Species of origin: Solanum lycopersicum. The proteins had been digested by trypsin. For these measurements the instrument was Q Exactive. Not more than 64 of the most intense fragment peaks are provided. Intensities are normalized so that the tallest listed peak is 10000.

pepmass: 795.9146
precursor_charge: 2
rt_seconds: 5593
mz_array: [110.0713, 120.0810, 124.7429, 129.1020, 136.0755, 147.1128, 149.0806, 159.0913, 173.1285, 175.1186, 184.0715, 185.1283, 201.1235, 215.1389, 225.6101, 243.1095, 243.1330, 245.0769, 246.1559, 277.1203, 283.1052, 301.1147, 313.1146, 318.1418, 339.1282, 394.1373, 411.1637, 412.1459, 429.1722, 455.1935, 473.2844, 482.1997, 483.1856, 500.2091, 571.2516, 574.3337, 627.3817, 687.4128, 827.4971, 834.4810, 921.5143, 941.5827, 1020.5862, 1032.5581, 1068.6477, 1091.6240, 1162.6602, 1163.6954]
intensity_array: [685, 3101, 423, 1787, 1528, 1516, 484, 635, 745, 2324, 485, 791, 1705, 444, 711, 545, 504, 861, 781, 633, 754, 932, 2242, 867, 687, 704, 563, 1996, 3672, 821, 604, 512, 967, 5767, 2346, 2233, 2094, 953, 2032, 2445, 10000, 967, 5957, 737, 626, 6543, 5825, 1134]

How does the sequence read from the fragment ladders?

Converting the precursor at m/z 795.9146 (2+) to neutral mass gives 1589.815 Da.

y ions, from the C-terminus, starting at water plus a proton (19.018):
y1 175.1186: +156.1008 = R
y2 246.1559: +71.0373 = A
y4 473.2844: +227.1285 = maybe A + R, or L/I + N, or Q + V; order not shown
y5 574.3337: +101.0493 = T
y6 687.4128: +113.0791 = L/I
y7 834.4810: +147.0682 = F
y8 921.5143: +87.0333 = S
y9 1020.5862: +99.0719 = V
y10 1091.6240: +71.0378 = A
y11 1162.6602: +71.0362 = A
Gap between the last y ion and the whole peptide (MH+): 428.16 = residues not identified by this step

b ladder from the N-terminus, baseline proton = 1.007:
b? 301.1147: +300.1074 = maybe H + Y, or N + W; order not shown
b? 429.1722: +128.0575 = Q
b? 500.2091: +71.0369 = A
b? 571.2516: +71.0425 = A

The steps fix <300.1074>QAAVSFLT<227.1285>AR, where a mass stands for residues that they leave open. L is written for L/I.

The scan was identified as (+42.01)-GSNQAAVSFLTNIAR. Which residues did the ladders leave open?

(+42.01)-GSN accounts for the 300.1074 gap (calc. 300.107).
NI accounts for the 227.1285 gap (calc. 227.127).
Whole peptide: calculated 1589.816 Da, measured 1589.815.

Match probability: 0.99
Matched peaks:
mz,ion
921.5143,y8
1091.6240,y10
1020.5862,y9
1162.6602,y11
500.2091,b5
429.1722,b4
120.0810,immonium F
834.4810,y7
571.2516,b6
175.1186,y1
574.3337,y5
412.1459,b4-NH3
483.1856,b5-NH3
687.4128,y6
301.1147,b3
185.1283,internal IA
246.1559,y2
283.1052,b3-H2O
473.2844,y4
411.1637,b4-H2O
243.1095,internal NQ
482.1997,b5-H2O
215.1389,internal LT